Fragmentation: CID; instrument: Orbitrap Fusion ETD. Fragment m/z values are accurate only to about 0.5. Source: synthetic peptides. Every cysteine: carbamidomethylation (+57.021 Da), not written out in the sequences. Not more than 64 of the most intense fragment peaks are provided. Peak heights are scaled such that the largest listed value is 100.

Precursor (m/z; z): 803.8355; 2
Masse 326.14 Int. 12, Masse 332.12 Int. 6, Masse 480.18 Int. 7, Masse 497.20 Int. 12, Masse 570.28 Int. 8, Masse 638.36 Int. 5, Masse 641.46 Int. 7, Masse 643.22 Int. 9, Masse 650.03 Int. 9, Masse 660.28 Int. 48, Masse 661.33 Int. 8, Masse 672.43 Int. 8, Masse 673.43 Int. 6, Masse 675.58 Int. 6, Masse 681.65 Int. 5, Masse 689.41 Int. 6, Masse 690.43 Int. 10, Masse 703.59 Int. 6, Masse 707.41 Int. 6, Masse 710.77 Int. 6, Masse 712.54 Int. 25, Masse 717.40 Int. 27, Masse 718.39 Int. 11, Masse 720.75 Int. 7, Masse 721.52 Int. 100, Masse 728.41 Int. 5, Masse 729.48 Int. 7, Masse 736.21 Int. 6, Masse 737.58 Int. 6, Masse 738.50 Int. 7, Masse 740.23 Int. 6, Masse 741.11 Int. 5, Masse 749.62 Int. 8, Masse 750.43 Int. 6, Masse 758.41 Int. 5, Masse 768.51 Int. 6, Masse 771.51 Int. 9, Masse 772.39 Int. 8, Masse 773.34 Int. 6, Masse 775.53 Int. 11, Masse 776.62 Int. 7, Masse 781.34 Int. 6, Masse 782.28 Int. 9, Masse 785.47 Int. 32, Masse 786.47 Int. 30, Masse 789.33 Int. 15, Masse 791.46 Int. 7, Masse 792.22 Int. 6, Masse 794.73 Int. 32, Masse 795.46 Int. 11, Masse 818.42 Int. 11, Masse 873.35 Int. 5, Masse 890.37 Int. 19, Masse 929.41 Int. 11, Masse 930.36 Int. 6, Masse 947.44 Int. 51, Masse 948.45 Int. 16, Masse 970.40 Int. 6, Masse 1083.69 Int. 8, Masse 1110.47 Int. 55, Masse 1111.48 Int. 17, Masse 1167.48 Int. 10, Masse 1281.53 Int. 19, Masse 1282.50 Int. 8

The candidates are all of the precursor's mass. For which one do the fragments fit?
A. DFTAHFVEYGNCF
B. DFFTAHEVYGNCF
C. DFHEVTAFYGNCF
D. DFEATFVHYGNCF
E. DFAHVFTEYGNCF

The answer is E. b and y ion matches: 12 for A, 10 for B, 11 for C, 10 for D and 15 for E.

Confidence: very strong
Fragment annotation:
y2 326.14
y4-NH3 480.18
y4 497.20
b5 570.28
y5-NH3 643.22
y5 660.28
y5 isotope 661.33
a6 689.41
b6 717.40
b6 isotope 718.39
b12++ 721.52
y6 789.33
precursor-H2O++ 794.73
b7 818.42
y7-NH3 873.35
y7 890.37
b8-H2O 929.41
b8-H2O isotope 930.36
b8 947.44
b8 isotope 948.45
b9 1110.47
b9 isotope 1111.48
b10 1167.48
b11 1281.53
b11 isotope 1282.50